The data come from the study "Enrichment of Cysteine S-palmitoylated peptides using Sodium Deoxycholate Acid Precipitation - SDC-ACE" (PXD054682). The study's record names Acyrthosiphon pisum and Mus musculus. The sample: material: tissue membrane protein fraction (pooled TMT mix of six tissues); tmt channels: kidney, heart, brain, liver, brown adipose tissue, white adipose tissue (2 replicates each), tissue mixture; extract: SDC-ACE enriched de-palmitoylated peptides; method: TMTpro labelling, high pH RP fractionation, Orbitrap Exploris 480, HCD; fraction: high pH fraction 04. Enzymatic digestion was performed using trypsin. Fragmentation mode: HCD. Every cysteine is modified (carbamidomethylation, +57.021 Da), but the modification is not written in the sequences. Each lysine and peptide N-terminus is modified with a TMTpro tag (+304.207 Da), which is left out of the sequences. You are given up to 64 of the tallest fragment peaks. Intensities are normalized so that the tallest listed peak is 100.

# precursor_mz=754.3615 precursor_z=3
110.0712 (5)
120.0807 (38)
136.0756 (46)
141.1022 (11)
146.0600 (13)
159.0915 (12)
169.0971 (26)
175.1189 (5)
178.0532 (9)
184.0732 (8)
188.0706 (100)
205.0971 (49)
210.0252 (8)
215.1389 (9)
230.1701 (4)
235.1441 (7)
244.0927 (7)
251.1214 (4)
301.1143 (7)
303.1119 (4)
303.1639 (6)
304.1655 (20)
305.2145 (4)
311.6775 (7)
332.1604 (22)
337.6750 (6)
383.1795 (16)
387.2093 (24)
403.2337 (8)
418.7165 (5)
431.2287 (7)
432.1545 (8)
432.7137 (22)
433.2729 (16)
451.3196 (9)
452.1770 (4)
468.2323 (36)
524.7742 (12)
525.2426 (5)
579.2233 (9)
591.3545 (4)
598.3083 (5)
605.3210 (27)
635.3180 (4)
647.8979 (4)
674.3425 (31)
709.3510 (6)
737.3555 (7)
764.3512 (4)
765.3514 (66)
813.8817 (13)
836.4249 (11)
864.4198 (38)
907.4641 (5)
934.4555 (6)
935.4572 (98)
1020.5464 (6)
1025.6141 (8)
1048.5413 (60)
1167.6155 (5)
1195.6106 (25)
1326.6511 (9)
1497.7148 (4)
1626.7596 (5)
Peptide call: QGDCVALFMGNEPAYVW (secure)
Modified residues: only the fixed ones
Monoisotopic mass: 2260.0618 Da
Precursor error: +0.4 ppm
Cleavages seen: 12 of 16
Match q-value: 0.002
From protein: Long-chain fatty acid transport protein 2 (Slc27a2, O35488)
Species: Mus musculus
Observed mass: 2260.063 Da
Peak identities:
mz,ion
935.4572,b6
765.3514,b4
1048.5413,b7
205.0971,y1
136.0756,imm Y
120.0807,imm F
864.4198,b5
605.3210,b3
169.0971,internal PA
1195.6106,b8
332.1604,internal PAY
304.1655,y2
433.2729,b1
159.0915,imm W
141.1022,internal PA-28
836.4249,a5
1326.6511,b9
432.1545,internal GDCV
431.2287,internal PAYV
737.3555,a4
244.0927,internal NE
301.1143,internal GNE
1020.5464,a7
1626.7596,b12
907.4641,a6
1167.6155,a8
305.2145,intact tag
1497.7148,b11
303.1119,internal MGN
635.3180,y5